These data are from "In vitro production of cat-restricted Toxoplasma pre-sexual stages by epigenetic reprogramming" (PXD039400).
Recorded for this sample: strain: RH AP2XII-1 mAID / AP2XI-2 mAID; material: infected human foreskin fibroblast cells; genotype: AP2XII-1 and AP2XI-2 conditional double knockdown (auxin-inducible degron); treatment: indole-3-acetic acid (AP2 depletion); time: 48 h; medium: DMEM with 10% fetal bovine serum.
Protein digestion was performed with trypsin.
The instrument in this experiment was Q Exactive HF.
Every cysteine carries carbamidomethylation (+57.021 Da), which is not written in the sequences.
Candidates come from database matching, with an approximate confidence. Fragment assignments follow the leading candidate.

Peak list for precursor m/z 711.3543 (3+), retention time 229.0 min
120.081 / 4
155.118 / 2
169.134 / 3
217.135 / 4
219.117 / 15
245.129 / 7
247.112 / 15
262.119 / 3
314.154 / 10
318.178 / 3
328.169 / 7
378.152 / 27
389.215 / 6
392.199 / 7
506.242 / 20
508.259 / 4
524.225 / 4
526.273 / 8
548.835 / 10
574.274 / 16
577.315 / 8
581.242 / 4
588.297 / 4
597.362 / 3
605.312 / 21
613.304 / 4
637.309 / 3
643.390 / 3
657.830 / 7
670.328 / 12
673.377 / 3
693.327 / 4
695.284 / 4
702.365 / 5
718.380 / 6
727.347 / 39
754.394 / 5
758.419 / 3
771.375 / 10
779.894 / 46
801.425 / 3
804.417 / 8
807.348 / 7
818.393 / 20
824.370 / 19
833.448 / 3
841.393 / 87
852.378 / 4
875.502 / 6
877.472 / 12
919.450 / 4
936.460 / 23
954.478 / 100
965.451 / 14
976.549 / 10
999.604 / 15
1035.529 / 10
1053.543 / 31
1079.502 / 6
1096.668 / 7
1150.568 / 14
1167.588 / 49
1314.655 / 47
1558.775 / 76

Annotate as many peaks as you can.
immonium F (120.081) | internal-PF-CO (217.135) | a2 (219.117) | internal-PF (245.129) | b2 (247.112) | internal-FN (262.119) | b3-CH4SO (314.154) | y3 (318.178) | internal-VMP (328.169) | b3 (378.152) | y4 (389.215) | internal-PFF (392.199) | internal-PFFN (506.242) | internal-FFNV (508.259) | y5 (526.273) | b5 (574.274) | internal-PFFNV (605.312) | y6 (613.304) | y13^2 (657.830) | y7 (670.328) | internal-PVPFFN (702.365) | y8 (727.347) | b7-CH4SO (754.394) | y15-NH3^2 (771.375) | y15^2 (779.894) | b7 (818.393) | y9-NH3 (824.370) | y9 (841.393) | b18^2 (936.460) | y10 (954.478) | b8 (965.451) | y11-H2O (1035.529) | y11 (1053.543) | b9 (1079.502) | y12-NH3 (1150.568) | y12 (1167.588) | y13 (1314.655) | y15 (1558.775)

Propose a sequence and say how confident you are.
M(+15.99)VMPVPFFNVINGGSHAGNK
Probability: 98%